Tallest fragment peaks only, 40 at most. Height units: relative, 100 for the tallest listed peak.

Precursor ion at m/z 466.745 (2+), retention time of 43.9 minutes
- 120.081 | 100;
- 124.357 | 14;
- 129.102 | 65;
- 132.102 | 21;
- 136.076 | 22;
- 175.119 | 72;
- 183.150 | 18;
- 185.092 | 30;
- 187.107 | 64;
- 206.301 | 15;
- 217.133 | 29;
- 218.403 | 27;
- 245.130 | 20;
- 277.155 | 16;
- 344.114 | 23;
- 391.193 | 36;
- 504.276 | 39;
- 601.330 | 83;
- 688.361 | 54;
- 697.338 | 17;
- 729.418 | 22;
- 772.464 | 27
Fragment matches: y1+ 175.12; y3+ 391.19; y4+ 504.28; y5+ 601.33; y6+ 688.36; b2+ 245.13; a2+ 217.13; int. PS 185.09; immonium F 120.08
Peptide call: FPSPLTDR
Match probability: 0.99
Alternative assignments: nothing close
Chemical formula: C42H65N11O13; Calculated monoisotopic mass: 931.4763 Da; Explained intensity: 57%; Cleavage: one end was not made by the enzyme

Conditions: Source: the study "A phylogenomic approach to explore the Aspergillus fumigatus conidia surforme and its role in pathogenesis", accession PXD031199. Experimental condition: material: conidial surface peptides (trypsin shaving); medium: potato dextrose agar. Digest: trypsin. Instrument | Q Exactive HF.